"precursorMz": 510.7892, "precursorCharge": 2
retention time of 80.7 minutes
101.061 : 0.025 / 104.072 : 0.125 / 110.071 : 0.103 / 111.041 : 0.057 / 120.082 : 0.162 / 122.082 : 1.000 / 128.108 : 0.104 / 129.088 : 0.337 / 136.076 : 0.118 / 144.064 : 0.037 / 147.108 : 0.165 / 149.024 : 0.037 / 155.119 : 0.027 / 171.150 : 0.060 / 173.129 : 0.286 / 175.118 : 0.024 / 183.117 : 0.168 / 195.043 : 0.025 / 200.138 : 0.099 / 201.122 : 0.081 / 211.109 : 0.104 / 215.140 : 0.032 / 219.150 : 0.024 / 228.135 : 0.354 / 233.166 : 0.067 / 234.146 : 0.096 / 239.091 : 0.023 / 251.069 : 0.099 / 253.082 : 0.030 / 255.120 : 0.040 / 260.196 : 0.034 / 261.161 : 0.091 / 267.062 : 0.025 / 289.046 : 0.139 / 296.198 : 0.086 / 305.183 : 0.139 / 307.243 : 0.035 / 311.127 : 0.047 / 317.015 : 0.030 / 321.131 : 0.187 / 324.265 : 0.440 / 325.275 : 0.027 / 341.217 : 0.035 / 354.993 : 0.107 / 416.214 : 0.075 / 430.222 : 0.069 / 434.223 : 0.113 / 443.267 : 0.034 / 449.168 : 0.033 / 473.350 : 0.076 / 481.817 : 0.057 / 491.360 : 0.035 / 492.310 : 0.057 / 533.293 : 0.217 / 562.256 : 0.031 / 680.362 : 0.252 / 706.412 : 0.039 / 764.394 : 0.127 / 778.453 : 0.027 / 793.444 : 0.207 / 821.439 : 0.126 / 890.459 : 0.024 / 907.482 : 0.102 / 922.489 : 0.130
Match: LNLFVEASK
Assignment confidence: 0.99
Chemical formula: C47H77N11O14; Theoretical neutral mass: 1019.5651 Da; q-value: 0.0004; Protein match: C-CAP/cofactor C-like domain-containing protein (GSPATT00005448001, A0BQ80); Location: 46-54; Protein's organism: Paramecium tetraurelia; Precursor neutral mass: 1019.564 Da
Fragment annotation:
120.082: immonium F
200.138: a_2
211.109: b_2-NH3
228.135: b_2
234.146: y_2
305.183: y_3
341.217: b_3
416.214: y_4-H2O
434.223: y_4
533.293: y_5
680.362: y_6
793.444: y_7
890.459: y_8-NH3
907.482: y_8

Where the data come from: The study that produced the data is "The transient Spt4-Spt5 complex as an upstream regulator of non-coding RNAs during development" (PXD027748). Species sampled: Paramecium tetraurelia. The sample: material: whole-cell extract; time: beginning of sexual cycle (meiosis); medium: WGP medium, then starved; extract: anti-FLAG immunoprecipitate. The digest was prepared with trypsin. Spectra were acquired on Q Exactive.